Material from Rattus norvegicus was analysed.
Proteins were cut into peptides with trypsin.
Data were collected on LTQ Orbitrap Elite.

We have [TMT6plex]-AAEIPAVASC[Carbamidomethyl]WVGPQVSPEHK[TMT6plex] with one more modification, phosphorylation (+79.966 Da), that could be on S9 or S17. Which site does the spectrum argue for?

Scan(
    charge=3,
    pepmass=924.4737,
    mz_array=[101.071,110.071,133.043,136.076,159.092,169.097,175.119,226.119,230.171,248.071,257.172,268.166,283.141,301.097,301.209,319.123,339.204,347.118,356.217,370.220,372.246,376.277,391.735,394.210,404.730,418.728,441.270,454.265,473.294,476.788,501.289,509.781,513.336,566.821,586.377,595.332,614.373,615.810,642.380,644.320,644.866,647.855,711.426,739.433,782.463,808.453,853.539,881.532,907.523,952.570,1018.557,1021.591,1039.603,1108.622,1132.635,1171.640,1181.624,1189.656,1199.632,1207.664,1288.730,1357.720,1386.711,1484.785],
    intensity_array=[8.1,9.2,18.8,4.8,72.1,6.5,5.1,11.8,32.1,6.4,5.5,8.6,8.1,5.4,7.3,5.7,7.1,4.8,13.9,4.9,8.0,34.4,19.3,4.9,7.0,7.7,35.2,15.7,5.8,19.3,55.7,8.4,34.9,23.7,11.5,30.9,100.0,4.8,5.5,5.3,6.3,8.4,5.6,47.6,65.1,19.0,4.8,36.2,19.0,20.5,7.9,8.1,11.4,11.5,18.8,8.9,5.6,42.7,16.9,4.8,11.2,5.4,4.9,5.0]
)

S17 accounts for y9^2 at 644.320, b9 at 1039.603 and b10 at 1199.632, which S9 cannot do. S17 is the modified position, so the peptide reads [TMT6plex]-AAEIPAVASC[Carbamidomethyl]WVGPQVS[Phospho]PEHK[TMT6plex].

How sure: almost certain, 99%
Assigned peaks:
imm(Q)	101.071
imm(H)	110.071
imm(C(cam))	133.043
imm(W)	159.092
internal PA	169.097
internal PQ	226.119
intact tag	230.171
internal SC[Carbamidomethyl]	248.071
y2^2	257.172
internal PAV	268.166
internal GPQ	283.141
b1	301.209
internal C[Carbamidomethyl]W-CO	319.123
internal PAVA	339.204
internal C[Carbamidomethyl]W	347.118
y4^2	370.220
b2	372.246
y1	376.277
y5-H3PO4^2	404.730
y6-H3PO4^2	454.265
a3	473.294
b3	501.289
y2	513.336
y8-H3PO4^2	566.821
a4	586.377
y9-H3PO4^2	595.332
b4	614.373
y8^2	615.810
y3	642.380
y9^2	644.320
y10-H3PO4^2	644.866
b5	711.426
y4	739.433
b6	782.463
y5-H3PO4	808.453
a7	853.539
b7	881.532
y6-H3PO4	907.523
b8	952.570
b9-H2O	1021.591
b9	1039.603
y8-H3PO4	1132.635
a10	1171.640
b10-H2O	1181.624
y9-H3PO4	1189.656
b10	1199.632
y10-H3PO4	1288.730
y10	1386.711
b12	1484.785